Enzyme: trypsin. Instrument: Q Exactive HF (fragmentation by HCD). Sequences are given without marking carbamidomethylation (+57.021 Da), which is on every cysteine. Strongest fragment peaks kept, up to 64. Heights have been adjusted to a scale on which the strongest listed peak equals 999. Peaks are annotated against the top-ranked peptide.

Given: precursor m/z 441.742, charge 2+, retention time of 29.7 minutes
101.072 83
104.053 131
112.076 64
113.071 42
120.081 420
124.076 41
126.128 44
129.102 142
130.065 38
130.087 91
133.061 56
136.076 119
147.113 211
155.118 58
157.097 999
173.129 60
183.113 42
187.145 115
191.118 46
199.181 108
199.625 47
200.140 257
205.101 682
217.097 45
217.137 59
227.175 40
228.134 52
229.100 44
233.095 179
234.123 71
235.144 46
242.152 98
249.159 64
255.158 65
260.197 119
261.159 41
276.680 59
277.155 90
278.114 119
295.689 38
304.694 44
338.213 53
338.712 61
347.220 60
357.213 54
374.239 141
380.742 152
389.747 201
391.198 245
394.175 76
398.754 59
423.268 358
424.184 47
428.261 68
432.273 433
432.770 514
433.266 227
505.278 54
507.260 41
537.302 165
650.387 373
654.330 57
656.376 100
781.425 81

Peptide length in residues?
Its length is 7 residues.

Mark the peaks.
- 147.113: y1
- 260.197: y2
- 374.239: y3
- 537.302: y4
- 650.387: y5
- 781.425: y6
- 233.095: b2
- 129.102: y1-18
- 130.087: y1-17
- 357.213: y3-17
- 205.101: a2
- 391.198: int(LYN)
- 104.053: imm M
- 136.076: imm Y

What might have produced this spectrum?
TMLYNIK
Chance of being right: 0.99
Alternatives: none

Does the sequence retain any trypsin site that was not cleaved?
No missed cleavages.

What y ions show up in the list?
y1, y2, y3, y4, y5 and y6.